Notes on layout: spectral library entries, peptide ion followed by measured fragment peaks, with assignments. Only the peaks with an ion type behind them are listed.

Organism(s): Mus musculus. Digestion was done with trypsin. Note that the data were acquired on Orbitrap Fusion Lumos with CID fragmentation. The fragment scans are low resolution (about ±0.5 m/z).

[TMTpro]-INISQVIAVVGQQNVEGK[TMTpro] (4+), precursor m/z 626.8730
319.28	9	y3++
418.27	9	b1
451.24	25	y1
489.84	12	y6++
508.26	74	y2
509.21	8	y2 isotope
582.43	74	y8++
612.81	14	b9-H2O++
619.20	7	y3-H2O
637.35	55	y3
671.41	100	b10++
681.51	18	y10++
699.75	35	b11++
716.85	13	y11++
773.59	10	y12++
885.29	38	b14++
934.62	34	b15++
Confidence: confident

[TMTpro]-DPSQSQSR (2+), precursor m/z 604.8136
420.20	78	b1
421.07	2	b1 isotope
586.35	11	b3-H2O
587.39	3	b3-H2O isotope
595.81	16	prec-H2O++
732.34	3	b4
789.38	100	y7
790.42	9	y7 isotope
819.37	1	b5
Confidence: confident

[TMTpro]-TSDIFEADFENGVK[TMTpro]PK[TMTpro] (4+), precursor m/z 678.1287
274.65	3	y2++
451.30	3	y1
490.84	44	y3++
548.29	59	y2
549.21	9	y2 isotope
568.98	7	y5++
592.31	6	b8++
625.99	9	y6++
665.94	10	b9++
690.52	6	y7++
703.41	4	b4-H2O
704.41	2	b4-H2O isotope
721.59	100	b4 or b10-H2O++
730.58	11	b10++
764.14	3	y8++
787.56	3	b11++
816.05	22	b12++
821.58	2	y9++
865.51	27	b13++
868.46	2	b5
997.51	2	b6
1068.50	3	b7
1081.73	6	b14++
1183.60	3	b8
1184.61	1	b8 isotope
Confidence: confident

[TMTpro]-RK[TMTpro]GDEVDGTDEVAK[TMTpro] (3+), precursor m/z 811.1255
451.28	10	y1
522.23	12	y2
533.46	31	b4++
621.21	8	y3
696.36	12	b7-NH3++ or b7-H2O++
705.04	100	b7++
733.64	8	b8++
750.34	29	y4
784.27	9	b9++
805.14	13	prec-H2O+++
832.87	10	b10-NH3++ or b10-H2O++
841.57	54	b10++
955.67	18	b12++
1023.48	40	y7
1024.54	11	y7 isotope
1138.31	61	y8
1366.84	8	y10
Confidence: confident